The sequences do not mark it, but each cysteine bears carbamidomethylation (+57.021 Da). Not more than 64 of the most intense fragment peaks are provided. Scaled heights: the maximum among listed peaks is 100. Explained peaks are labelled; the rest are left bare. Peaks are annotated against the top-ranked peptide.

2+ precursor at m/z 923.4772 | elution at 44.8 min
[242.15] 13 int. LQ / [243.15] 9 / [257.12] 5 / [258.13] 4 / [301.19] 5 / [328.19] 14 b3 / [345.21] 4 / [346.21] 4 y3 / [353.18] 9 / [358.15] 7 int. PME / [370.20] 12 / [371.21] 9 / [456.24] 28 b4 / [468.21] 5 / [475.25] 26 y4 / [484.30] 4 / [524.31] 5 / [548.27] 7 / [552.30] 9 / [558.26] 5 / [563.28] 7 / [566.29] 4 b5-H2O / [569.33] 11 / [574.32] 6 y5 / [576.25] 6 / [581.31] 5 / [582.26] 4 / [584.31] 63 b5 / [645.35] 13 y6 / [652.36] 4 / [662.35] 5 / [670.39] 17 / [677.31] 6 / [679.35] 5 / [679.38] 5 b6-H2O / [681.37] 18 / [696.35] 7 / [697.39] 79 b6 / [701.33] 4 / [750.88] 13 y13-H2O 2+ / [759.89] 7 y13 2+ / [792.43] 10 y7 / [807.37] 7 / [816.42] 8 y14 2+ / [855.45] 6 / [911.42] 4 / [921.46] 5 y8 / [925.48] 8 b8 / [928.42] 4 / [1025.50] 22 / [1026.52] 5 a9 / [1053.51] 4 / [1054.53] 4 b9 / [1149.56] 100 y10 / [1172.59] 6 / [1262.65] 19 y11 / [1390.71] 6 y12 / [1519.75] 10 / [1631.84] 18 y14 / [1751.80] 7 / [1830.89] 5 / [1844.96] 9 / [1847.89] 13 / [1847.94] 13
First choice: DVLQQLPMEFAVEAQK - high
Mods: none
Elemental formula: C82H132N20O26S
Precursor mass error: +3.0 ppm
Matched intensity: 61%
Bonds covered: 11 of 15
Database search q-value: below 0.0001
Protein match: ABC transporter-associated protein SufB (sufB, A0A0H3C9H3)
Measured neutral mass: 1844.940 Da
Residues the ladder does not order: D1-V2, P7-M8, A14-K16

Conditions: The sample under study is from Caulobacter vibrioides NA1000. Conditions of this sample: strain: NA1000; material: whole cells. Enzyme used for proteolysis: trypsin. Instrument: timsTOF Pro.